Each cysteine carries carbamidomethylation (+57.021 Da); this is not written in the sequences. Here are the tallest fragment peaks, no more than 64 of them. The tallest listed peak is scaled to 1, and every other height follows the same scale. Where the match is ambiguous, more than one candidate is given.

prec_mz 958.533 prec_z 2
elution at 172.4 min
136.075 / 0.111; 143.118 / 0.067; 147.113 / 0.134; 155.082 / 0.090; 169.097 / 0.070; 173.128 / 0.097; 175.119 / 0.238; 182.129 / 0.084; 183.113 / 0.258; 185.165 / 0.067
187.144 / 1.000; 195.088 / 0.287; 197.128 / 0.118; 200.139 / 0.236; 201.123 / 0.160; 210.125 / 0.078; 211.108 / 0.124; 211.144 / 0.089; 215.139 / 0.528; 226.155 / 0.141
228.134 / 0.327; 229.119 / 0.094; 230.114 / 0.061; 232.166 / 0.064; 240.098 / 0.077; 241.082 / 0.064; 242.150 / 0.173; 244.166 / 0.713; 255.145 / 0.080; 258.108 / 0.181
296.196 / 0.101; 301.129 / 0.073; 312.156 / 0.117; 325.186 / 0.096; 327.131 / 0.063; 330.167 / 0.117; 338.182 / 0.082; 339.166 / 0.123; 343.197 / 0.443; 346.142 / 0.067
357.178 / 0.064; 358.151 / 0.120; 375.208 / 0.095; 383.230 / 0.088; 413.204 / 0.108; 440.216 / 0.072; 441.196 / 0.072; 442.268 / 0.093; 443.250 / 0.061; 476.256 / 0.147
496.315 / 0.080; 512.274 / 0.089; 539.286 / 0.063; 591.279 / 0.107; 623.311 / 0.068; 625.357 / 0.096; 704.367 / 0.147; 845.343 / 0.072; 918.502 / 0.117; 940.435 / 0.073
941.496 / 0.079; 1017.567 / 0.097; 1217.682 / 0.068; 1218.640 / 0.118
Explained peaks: y1 = 147.113, int(SI-CO) = 173.128, int(SI-H2O) = 183.113, a2 = 187.144, b2-H2O = 197.128, int(QV-CO) = 200.139, int(SI) = 201.123, b2 = 215.139, y2-H2O = 226.155, int(QV) = 228.134, int(LD) = 229.119, int(QE-CO) = 230.114, int(QE-H2O) = 240.098, int(LQ) = 242.150, y2 = 244.166, int(QE) = 258.108, int(ESI-H2O) = 312.156, b3-H2O = 325.186, int(ESI) = 330.167, int(VQE-H2O) = 339.166, b3 = 343.197, int(VQE) = 357.178, y3 = 375.208, b4 = 442.268, int(TILD) = 443.250, y4 = 476.256, y5 = 591.279, y6 = 704.367, y8 = 918.502, y9 = 1017.567, y11 = 1217.682
Leading candidate: TLQVQESIVTILDTMPK - 0.99
Modifications: none
Monoisotopic mass: 1915.0336 Da
Backbone bonds with an ion: 12 of 16
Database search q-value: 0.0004
Observed mass: 1915.051 Da

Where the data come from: The sample derives from Chlamydomonas reinhardtii. Sample conditions: strain: M32; genotype: wild type; material: isolated cilia. Protease for the digest: trypsin. Mass spectrometer Q Exactive HF, fragmentation HCD.